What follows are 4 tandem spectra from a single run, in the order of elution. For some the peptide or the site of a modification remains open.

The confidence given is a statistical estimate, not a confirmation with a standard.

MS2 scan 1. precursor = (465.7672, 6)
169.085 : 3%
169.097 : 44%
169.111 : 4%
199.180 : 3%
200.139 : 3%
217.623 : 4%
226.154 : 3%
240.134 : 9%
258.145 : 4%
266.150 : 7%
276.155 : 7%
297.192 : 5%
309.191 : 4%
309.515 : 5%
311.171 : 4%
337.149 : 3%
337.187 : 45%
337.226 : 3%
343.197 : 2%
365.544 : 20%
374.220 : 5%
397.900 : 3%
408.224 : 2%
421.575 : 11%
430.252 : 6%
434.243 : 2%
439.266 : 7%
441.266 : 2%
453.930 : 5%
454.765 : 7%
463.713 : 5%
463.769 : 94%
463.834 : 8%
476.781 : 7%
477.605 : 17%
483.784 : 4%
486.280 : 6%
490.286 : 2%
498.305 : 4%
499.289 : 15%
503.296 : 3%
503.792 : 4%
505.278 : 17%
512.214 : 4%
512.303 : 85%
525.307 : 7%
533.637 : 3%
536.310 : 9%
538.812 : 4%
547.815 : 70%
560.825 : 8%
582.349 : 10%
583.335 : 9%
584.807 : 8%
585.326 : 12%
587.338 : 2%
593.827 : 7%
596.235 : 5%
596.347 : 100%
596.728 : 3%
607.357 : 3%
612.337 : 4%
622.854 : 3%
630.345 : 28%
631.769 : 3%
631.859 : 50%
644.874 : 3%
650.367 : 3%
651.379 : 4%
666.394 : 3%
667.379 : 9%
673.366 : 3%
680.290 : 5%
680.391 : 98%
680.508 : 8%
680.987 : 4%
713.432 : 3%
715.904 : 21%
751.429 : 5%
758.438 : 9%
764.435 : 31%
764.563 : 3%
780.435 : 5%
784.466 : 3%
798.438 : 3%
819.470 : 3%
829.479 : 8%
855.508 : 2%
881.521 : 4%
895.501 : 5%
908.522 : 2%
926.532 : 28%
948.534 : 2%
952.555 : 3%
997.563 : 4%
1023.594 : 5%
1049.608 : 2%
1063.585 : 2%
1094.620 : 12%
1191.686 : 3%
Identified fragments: 276.155 y2 +EK; 630.345 y5 +PKE; 758.438 y6 +K; 829.479 y7 +A; 926.532 y8 +P; 463.769 y8++; 309.515 y8+++; 997.563 y9 +A; 499.289 y9++; 1094.620 y10 +P; 547.815 y10++; 365.544 y10+++; 583.335 y11++ +A; 631.859 y12++ +P; 421.575 y12+++; 667.379 y13++ +A; 715.904 y14++ +P; 477.605 y14+++; 751.429 y15++ +A; 533.637 y16+++ +P; 343.197 b3 +KDV; 713.432 b5 +K(gg)K; 881.521 b7 +PA; 441.266 b7++; 952.555 b8 +A; 476.781 b8++; 1023.594 b9 +A; 512.303 b9++; 560.825 b10++ +P; 374.220 b10+++; 1191.686 b11 +A; 596.347 b11++; 397.900 b11+++; 644.874 b12++ +P; 430.252 b12+++; 680.391 b13++ +A; 453.930 b13+++; 486.280 b14+++ +P; 764.435 b15++ +A; 258.145 y2-H2O; 612.337 y5-H2O; 908.522 y8-H2O; 454.765 y8-H2O++; 490.286 y9-H2O++; 538.812 y10-H2O++; 622.854 y12-H2O++; 503.296 b9-H2O++; 503.792 b9-NH3++; 587.338 b11-H2O++; 169.097 internal PA; 200.139 internal AK; 226.154 internal KP; 240.134 internal PAA; 266.150 internal PAP; 297.192 internal KPA; 311.171 internal PAAA; 337.187 internal APAP; 408.224 internal PAAAP; 434.243 internal PAPAP; 505.278 internal PAPAPA; 651.379 internal PAKPKE
Peptide: KDVK(gg)KPAAAPAPAPAPAPAPAKPKEEK (70%); K(gg)DVKKPAAAPAPAPAPAPAPAKPKEEK (15%); KDVKK(gg)PAAAPAPAPAPAPAPAKPKEEK (10%)
The fragments leave the site open.

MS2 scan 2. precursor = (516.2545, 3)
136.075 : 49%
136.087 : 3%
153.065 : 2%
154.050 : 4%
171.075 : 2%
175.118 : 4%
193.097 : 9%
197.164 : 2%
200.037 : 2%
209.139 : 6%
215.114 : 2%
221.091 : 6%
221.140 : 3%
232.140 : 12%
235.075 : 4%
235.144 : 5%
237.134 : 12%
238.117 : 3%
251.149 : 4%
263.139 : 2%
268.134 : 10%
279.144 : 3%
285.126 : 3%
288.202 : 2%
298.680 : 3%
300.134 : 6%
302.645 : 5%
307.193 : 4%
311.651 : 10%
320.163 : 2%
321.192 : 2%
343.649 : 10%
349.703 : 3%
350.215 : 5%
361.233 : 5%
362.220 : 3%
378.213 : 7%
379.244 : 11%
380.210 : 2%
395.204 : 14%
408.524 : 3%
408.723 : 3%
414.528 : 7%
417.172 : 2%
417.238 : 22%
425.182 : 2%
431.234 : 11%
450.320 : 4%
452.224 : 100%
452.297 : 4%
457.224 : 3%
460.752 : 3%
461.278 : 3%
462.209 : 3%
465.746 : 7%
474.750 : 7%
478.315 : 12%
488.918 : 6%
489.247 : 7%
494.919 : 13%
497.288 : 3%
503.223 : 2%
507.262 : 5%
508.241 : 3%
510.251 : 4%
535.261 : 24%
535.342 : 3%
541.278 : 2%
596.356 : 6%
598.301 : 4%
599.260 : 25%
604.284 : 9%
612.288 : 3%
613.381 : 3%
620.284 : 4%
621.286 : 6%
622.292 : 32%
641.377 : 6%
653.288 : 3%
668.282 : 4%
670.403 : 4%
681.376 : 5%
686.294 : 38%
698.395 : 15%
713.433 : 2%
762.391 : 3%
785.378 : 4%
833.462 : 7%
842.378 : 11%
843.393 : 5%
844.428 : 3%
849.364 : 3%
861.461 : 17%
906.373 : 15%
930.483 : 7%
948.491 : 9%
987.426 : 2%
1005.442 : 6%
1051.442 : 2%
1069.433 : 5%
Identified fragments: 175.118 y1 +R; 232.140 y2 +G; 395.204 y3 +Y; 452.224 y4 +G; 599.260 y5 +M(ox); 300.134 y5++; 686.294 y6 +S; 343.649 y6++; 849.364 y7 +Y; 425.182 y7++; 906.373 y8 +G; 1069.433 y9 +Y; 653.288 y11++ +HV; 379.244 b3 +KIH; 478.315 b4 +V; 641.377 b5 +Y; 321.192 b5++; 698.395 b6 +G; 349.703 b6++; 861.461 b7 +Y; 431.234 b7++; 948.491 b8 +S; 474.750 b8++; 215.114 y2-NH3; 535.261 y5-CH4SO; 268.134 y5-CH4SO++; 622.292 y6-CH4SO; 668.282 y6-H2O; 311.651 y6-CH4SO++; 842.378 y8-CH4SO; 1005.442 y9-CH4SO; 621.286 y11-CH4SO++; 361.233 b3-H2O; 362.220 b3-NH3; 681.376 b6-NH3; 844.428 b7-NH3; 930.483 b8-H2O; 465.746 b8-H2O++; 450.320 a4; 613.381 a5; 670.403 a6; 833.462 a7; 494.919 p-CH4SO+++; 510.251 p-H2O+++; 193.097 internal YG-CO; 209.139 internal HV-CO; 221.091 internal YG; 235.075 internal SM(ox); 235.144 internal VY-CO; 237.134 internal HV; 251.149 internal IH; 263.139 internal VY; 320.163 internal VYG; 136.075 immonium Y
Peptide: KIHVYGYSM(ox)GYGR (99%)
Calculated mass: 1545.7398 Da | Backbone bonds with an ion: 11 of 12 | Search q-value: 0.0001

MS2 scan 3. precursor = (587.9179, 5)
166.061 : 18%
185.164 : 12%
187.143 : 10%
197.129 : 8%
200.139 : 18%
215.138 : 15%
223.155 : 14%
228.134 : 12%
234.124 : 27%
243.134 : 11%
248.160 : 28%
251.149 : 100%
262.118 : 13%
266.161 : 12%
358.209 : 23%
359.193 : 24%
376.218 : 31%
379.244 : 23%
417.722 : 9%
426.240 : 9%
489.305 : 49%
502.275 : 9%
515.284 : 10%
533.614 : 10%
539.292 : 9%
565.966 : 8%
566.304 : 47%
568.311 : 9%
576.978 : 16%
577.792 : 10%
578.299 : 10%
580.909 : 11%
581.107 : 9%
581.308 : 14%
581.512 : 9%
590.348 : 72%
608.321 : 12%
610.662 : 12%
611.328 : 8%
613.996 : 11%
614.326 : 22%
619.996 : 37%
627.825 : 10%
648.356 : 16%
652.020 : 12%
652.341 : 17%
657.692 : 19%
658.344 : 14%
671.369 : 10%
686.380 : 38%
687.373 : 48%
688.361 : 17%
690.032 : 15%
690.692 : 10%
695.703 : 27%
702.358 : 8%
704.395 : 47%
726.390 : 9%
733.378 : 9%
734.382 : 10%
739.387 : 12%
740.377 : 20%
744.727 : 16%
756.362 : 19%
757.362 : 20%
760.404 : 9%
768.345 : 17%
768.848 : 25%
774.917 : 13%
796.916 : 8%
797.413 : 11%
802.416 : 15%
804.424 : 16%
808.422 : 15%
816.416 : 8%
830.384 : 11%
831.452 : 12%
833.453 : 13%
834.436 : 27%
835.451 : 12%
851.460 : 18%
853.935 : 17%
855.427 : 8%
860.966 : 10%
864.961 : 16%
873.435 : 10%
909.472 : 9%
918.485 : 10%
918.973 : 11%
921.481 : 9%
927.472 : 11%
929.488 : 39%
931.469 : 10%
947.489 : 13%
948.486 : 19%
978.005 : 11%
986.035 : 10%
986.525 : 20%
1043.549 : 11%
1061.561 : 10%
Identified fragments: 248.160 y2 +TK; 376.218 y3 +Q; 489.305 y4 +L; 590.348 y5 +T; 704.395 y6 +N; 851.460 y7 +F; 426.240 y7++; 251.149 b2 +LH; 379.244 b3 +K; 808.422 b12++; 539.292 b12+++; 864.961 b13++ +L; 576.978 b13+++; 929.488 b14++ +E; 619.996 b14+++; 986.035 b15++ +I; 657.692 b15+++; 695.703 b16+++ +N; 744.727 b17+++ +F; 816.416 b19+++ +NT; 358.209 y3-H2O; 359.193 y3-NH3; 686.380 y6-H2O; 687.373 y6-NH3; 833.453 y7-H2O; 834.436 y7-NH3; 417.722 y7-NH3++; 947.489 y8-H2O; 948.486 y8-NH3; 1061.561 y9-NH3; 652.341 y11-NH3++; 223.155 a2; 187.143 internal TL-CO; 197.129 internal TL-H2O; 200.139 internal VQ-CO; 215.138 internal TL; 228.134 internal VQ; 234.124 internal NF-CO; 243.134 internal LE; 262.118 internal NF; 266.161 internal HK
Peptide: LHKPPRVQEK(gg)C(cam)QLEINFNTLQTK (98%)
Calculated mass: 2934.5498 Da | Backbone bonds with an ion: 12 of 22 | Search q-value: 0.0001

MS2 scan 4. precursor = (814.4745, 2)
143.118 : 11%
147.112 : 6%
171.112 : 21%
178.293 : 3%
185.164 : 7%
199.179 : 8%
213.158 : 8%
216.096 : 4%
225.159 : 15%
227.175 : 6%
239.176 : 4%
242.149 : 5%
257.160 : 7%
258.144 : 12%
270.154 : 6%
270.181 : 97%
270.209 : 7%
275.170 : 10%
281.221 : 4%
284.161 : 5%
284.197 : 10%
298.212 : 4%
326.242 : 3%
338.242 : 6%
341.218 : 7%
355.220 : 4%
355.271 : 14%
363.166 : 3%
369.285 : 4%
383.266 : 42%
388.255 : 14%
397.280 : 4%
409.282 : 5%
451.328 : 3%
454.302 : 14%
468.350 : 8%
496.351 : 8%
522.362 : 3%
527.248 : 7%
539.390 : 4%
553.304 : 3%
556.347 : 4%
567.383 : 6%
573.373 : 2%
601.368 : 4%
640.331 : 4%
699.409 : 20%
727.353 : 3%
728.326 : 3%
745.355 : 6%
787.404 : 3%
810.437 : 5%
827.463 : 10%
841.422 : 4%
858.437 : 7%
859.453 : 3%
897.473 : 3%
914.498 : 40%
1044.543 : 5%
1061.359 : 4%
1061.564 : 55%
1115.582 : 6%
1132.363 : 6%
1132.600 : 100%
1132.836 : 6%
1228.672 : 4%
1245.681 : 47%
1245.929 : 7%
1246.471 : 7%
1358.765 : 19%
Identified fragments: no ion series assigned
Peptide: no peptide assigned

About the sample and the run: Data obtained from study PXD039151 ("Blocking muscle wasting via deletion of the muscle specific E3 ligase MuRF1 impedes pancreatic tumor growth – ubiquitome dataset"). Sample source (organism): Mus musculus. Recorded for this sample: material: tibialis anterior muscle (pooled); extract: diGly (K-ε-GG) ubiquitin remnant peptide enrichment. Digestion enzyme: trypsin. The spectra come from Orbitrap Fusion Lumos, and fragmentation was by HCD.